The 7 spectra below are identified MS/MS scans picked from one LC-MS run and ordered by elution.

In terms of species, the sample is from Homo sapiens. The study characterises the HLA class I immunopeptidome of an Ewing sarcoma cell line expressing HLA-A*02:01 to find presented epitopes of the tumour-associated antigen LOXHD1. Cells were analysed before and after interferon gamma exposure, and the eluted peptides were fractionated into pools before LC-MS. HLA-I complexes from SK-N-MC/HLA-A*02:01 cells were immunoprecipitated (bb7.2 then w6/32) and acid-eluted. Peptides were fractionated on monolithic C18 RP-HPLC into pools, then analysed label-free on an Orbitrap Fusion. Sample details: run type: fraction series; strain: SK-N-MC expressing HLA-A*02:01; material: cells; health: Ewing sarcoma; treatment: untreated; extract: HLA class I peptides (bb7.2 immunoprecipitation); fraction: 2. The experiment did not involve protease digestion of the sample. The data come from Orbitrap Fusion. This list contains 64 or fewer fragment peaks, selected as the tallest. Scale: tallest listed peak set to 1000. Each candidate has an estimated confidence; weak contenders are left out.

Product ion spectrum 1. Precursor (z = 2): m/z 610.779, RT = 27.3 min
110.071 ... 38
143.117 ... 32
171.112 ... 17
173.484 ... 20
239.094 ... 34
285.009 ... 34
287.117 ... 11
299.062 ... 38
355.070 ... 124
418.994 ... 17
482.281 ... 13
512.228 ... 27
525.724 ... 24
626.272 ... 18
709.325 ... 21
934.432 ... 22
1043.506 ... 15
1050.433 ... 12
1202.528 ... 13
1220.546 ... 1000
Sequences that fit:
1. GLSEAHNPAGHM (90%)
Elemental formula: C50H77N17O17S
Calculated monoisotopic mass: 1219.5404 Da
Matched intensity: 80%
Bonds covered: 4 of 11
Protein match: Transcription factor E2-alpha (TCF3, P15923)
Identified fragments:
precursor: 1220.546
imm H: 110.071
a(2): 143.117
y(5): 512.228
y(10)²⁺: 525.724
b(10): 934.432
b(7): 709.325
y(6): 626.272
b(2): 171.112
y(10): 1050.433
y(2): 287.117

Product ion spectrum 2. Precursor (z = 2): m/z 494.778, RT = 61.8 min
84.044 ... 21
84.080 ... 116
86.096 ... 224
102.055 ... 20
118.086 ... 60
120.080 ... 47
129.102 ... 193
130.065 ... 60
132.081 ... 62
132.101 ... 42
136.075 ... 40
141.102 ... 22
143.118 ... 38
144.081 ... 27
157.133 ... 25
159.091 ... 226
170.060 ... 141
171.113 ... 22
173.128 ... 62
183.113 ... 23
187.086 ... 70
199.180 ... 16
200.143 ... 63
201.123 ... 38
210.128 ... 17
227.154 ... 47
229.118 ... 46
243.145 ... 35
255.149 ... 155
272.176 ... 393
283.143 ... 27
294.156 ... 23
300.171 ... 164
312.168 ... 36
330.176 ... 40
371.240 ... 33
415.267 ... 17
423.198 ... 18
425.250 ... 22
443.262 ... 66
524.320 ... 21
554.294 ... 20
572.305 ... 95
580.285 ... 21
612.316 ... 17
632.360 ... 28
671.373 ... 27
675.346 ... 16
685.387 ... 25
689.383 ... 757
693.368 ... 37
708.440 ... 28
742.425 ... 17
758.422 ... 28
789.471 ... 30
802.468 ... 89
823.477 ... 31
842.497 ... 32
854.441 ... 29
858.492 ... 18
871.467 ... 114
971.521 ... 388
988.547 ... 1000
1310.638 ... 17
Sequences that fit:
1. WIGGKSLEV (99%)
Elemental formula: C46H73N11O13
Calculated monoisotopic mass: 987.5389 Da
Matched intensity: 60%
Bonds covered: 5 of 8
Protein match: Transmembrane protein 263 (TMEM263, Q8WUH6)
Identified fragments:
precursor: 988.547
y(7): 689.383
a(2): 272.176
imm W: 159.091
imm L/I: 86.096
b(2): 300.171
imm K-NH3: 84.080
b(8): 871.467
y(8): 802.468
y(1): 118.086
y(2)-H2O: 229.118
internal-GGKS: 330.176
internal-GGK: 243.145
b(8)-NH3: 854.441
y(6): 632.360
y(7)-H2O: 671.373
imm E-H2O: 84.044
imm E: 102.055
b(7): 742.425
b(6)-NH3: 612.316

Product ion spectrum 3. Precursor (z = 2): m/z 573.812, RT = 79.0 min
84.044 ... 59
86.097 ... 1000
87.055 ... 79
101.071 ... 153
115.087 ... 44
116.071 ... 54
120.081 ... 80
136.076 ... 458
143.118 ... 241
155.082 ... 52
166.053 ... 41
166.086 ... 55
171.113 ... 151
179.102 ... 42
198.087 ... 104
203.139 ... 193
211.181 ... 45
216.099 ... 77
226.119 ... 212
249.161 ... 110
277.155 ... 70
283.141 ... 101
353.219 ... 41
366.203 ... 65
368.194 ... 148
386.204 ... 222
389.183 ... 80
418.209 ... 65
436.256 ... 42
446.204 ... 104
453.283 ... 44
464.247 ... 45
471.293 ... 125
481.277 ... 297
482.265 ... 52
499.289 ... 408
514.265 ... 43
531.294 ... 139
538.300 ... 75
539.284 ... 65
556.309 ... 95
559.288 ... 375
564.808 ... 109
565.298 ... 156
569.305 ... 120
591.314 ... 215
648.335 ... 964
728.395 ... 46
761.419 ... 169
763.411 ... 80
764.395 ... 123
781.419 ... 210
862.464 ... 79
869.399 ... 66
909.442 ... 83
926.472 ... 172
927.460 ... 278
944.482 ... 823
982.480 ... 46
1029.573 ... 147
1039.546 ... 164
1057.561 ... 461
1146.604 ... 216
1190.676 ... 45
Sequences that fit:
1. GLNTLGPQYLA (99%)
Elemental formula: C52H83N13O16
Calculated monoisotopic mass: 1145.6081 Da
Matched intensity: 82%
Bonds covered: 8 of 10
Protein match: CUGBP Elav-like family member 1 (CELF1, Q92879)
Identified fragments:
imm L/I: 86.097
y(6): 648.335
b(9): 944.482
b(10): 1057.561
imm Y: 136.076
b(5): 499.289
b(5)-H2O: 481.277
b(9)-NH3: 927.460
a(2): 143.118
b(4): 386.204
y(5): 591.314
internal-PQ: 226.119
b(8): 781.419
y(2): 203.139
b(9)-H2O: 926.472
y(7): 761.419
precursor-NH3²⁺: 565.298
imm Q: 101.071
b(2): 171.113
b(4)-H2O: 368.194
a(10): 1029.573
a(5): 471.293
b(8)-NH3: 764.395
internal-YL-CO: 249.161
precursor-H2O²⁺: 564.808
internal-GPQY: 446.204
internal-NT-H2O: 198.087
internal-GPQ: 283.141
b(6): 556.309
b(8)-H2O: 763.411
internal-PQY: 389.183
imm N: 87.055
y(8): 862.464
internal-NT: 216.099
b(6)-H2O: 538.300
internal-YL: 277.155
y(3): 366.203
b(6)-NH3: 539.284
imm Q-NH3: 84.044
b(5)-NH3: 482.265
internal-GP: 155.082

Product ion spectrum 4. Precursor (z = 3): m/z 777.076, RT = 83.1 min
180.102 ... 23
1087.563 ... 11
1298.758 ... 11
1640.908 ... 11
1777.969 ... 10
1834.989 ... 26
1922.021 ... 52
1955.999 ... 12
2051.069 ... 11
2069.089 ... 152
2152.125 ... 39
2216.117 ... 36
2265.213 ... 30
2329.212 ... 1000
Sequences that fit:
1. IM(ox)FSGHLNDNERRVLQTIGI (90%)
Elemental formula: C100H165N31O31S
Calculated monoisotopic mass: 2328.2008 Da
Matched intensity: 95%
Bonds covered: 7 of 19
Protein match: Importin-9 (IPO9, Q96P70)
Identified fragments:
precursor: 2329.212
y(18): 2069.089
y(17): 1922.021
y(19)-CH4SO: 2152.125
y(19): 2216.117
y(16): 1834.989
y(11): 1298.758
y(18)-H2O: 2051.069
y(14): 1640.908
y(15): 1777.969

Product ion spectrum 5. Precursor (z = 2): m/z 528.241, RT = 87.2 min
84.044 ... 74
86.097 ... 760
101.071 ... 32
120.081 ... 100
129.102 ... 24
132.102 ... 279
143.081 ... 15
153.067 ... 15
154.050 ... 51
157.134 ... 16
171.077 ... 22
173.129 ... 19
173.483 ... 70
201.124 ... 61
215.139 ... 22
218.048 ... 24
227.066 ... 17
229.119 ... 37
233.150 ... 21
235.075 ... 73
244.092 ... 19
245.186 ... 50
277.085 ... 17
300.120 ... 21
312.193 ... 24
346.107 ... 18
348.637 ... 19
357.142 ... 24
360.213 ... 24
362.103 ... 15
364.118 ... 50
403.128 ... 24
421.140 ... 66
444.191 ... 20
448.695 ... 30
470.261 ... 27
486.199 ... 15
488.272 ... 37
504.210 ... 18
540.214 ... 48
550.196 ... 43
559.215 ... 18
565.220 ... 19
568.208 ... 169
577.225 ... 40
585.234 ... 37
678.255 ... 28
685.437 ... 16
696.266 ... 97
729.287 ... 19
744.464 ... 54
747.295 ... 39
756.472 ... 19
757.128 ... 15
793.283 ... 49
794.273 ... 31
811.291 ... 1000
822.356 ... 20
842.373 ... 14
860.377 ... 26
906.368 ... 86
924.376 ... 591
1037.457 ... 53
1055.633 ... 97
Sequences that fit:
1. SM(ox)EGFQDLL (99%)
Elemental formula: C45H70N10O17S
Calculated monoisotopic mass: 1054.4641 Da
Matched intensity: 83%
Bonds covered: 7 of 8
Protein match: Solute carrier family 12 member 6 (SLC12A6, Q9UHW9)
Identified fragments:
b(7): 811.291
imm L/I: 86.097
b(8): 924.376
y(1): 132.102
b(5): 568.208
imm F: 120.081
b(6): 696.266
b(8)-H2O: 906.368
imm E-H2O: 84.044
b(2): 235.075
b(4): 421.140
internal-DL-CO: 201.124
b(3): 364.118
y(2): 245.186
b(7)-H2O: 793.283
a(5): 540.214
b(5)-H2O: 550.196
b(7)-CH4SO: 747.295
internal-DL: 229.119
y(4): 488.272
imm Q: 101.071
b(7)-NH3: 794.273
b(6)-H2O: 678.255
y(4)-H2O: 470.261
b(8)-CH4SO: 860.377
y(3): 360.213
b(4)-H2O: 403.128
b(4)-CH4SO: 357.142
b(2)-CH4SO: 171.077
b(3)-CH4SO: 300.120
internal-QD: 244.092
b(5)-CH4SO: 504.210
b(3)-H2O: 346.107
internal-M(ox)E: 277.085

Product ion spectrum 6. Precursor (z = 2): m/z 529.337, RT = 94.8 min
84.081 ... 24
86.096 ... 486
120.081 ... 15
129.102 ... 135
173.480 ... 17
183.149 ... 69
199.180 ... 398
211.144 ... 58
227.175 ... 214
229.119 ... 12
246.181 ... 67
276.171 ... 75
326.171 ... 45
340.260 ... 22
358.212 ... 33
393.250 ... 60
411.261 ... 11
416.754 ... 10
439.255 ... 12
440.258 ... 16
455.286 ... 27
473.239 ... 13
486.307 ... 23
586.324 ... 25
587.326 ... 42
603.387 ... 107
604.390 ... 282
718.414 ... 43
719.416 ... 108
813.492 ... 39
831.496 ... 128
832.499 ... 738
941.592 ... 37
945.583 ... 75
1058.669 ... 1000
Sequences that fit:
1. LILDPIFKV (99%)
Elemental formula: C53H88N10O12
Calculated monoisotopic mass: 1056.6583 Da
Matched intensity: 39%
Bonds covered: 5 of 8
Protein match: Elongation factor 2 (EEF2, P13639)
Identified fragments:
imm L/I: 86.096
a(2): 199.180
b(2): 227.175
y(7): 831.496
y(5): 603.387
y(2): 246.181
y(3): 393.250
internal-LDP: 326.171
y(6): 718.414
y(7)-H2O: 813.492
internal-PIF: 358.212
b(4): 455.286
imm K-NH3: 84.081
internal-PIFK: 486.307
b(3): 340.260
imm F: 120.081
internal-DPIF: 473.239
internal-ILDP: 439.255

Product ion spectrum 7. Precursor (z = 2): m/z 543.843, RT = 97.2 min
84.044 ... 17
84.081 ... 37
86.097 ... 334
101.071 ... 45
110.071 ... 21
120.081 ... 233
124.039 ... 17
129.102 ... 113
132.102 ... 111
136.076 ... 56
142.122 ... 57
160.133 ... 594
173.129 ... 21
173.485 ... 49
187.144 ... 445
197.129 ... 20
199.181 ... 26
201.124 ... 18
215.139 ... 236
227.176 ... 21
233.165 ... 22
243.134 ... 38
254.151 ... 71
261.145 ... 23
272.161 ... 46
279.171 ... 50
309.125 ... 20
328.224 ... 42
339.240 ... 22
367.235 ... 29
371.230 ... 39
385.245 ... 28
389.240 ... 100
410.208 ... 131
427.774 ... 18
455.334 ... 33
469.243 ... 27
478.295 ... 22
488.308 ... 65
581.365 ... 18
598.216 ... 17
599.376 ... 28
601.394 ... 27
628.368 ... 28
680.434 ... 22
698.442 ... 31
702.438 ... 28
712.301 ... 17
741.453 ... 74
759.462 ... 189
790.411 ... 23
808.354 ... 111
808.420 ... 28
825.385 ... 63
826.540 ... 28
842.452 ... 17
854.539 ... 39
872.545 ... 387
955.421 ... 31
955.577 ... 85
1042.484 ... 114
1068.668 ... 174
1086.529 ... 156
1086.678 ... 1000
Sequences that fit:
1. TLLGTLVKEL (99%)
Elemental formula: C50H91N11O15
Calculated monoisotopic mass: 1085.6696 Da
Matched intensity: 62%
Bonds covered: 8 of 9
Protein match: E3 ubiquitin-protein ligase UBR5 (UBR5, O95071)
Identified fragments:
precursor: 1086.678
a(2): 187.144
y(8): 872.545
imm L/I: 86.097
b(2): 215.139
y(7): 759.462
y(1): 132.102
y(3): 389.240
b(9): 955.577
y(7)-H2O: 741.453
internal-LGT-H2O: 254.151
y(4): 488.308
internal-LGT: 272.161
b(3): 328.224
y(8)-H2O: 854.539
y(3)-H2O: 371.230
y(2)-H2O: 243.134
imm K-NH3: 84.081
b(7): 698.442
b(4)-H2O: 367.235
b(8): 826.540
b(6): 599.376
y(6): 702.438
b(4): 385.245
y(5): 601.394
internal-LL-CO: 199.181
y(2): 261.145
b(7)-H2O: 680.434
b(9)²⁺: 478.295
internal-LL: 227.176
b(2)-H2O: 197.129
y(8)-H2O²⁺: 427.774
b(6)-H2O: 581.365
imm E-H2O: 84.044